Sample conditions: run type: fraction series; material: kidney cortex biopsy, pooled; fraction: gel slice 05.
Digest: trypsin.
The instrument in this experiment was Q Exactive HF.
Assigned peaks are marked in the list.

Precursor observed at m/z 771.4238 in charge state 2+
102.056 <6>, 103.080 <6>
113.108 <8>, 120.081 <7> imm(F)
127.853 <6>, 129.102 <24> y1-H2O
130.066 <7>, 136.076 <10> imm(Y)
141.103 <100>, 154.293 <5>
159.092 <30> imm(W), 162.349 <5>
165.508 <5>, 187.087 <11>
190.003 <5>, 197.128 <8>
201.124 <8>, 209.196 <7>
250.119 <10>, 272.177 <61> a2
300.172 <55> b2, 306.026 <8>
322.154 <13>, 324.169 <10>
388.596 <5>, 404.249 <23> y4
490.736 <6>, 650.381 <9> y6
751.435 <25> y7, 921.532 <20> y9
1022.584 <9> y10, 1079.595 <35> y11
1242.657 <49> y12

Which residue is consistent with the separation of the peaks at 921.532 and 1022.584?
A difference of 101.052 is observed; it matches threonine (T), residue mass 101.048.

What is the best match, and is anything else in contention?
IWYGTGLTFVSGLK 0.99